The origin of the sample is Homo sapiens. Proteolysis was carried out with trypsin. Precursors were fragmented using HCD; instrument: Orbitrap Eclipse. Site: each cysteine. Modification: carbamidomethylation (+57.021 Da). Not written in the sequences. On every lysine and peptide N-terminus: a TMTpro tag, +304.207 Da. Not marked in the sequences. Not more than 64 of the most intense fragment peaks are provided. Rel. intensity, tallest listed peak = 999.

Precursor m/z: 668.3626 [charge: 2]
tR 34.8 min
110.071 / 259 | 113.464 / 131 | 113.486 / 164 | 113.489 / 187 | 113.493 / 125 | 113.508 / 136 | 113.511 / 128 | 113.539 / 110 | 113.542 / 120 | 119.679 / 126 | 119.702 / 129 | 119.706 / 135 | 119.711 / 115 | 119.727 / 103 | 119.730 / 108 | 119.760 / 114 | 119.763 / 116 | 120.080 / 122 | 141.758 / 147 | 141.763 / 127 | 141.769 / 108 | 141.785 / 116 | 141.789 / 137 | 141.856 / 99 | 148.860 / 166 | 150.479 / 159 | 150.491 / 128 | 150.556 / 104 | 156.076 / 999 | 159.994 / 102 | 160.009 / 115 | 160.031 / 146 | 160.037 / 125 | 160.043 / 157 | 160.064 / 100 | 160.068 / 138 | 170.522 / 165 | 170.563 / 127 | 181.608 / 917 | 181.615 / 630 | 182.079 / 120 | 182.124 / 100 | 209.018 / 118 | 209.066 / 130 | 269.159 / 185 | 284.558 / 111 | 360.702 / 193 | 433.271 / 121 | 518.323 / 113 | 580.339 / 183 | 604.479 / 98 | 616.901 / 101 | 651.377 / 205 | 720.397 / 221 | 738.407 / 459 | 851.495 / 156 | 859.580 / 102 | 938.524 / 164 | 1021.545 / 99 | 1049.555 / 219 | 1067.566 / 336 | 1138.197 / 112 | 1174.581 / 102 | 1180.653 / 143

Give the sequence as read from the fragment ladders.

The precursor has m/z 668.3626 and charge 2+, which gives a neutral mass of 1334.711 Da.

Here is the b series, read from the N-terminus and starting from a proton (1.007):
b? 433.271: +432.264 = perhaps Q, or A + G, after taking off the terminal +304.21 (order unknown)
b? 580.339: +147.068 = F
b? 651.377: +71.038 = A
b? 738.407: +87.030 = S
b? 851.495: +113.088 = L/I
b? 938.524: +87.029 = S
b? 1067.566: +129.042 = E
b? 1180.653: +113.087 = L/I
From the last b ion to the whole peptide (MH+ - H2O): 137.05 = H

From these steps alone: [gap 432.264]FASLSELH. Leu and Ile weigh the same, so both are written L.

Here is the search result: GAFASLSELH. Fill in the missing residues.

(+304.21)-GA weighs 432.266, for the gap of 432.264.
Total: 1334.716 Da calculated, 1334.711 Da from the precursor.

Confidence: 99%
Assignments:
110.071  Imm-H
120.080  Imm-F
156.076  y1
269.159  y2
433.271  b2
580.339  b3
651.377  b4
720.397  b5-18
738.407  b5
851.495  b6
938.524  b7
1049.555  b8-18
1067.566  b8
1180.653  b9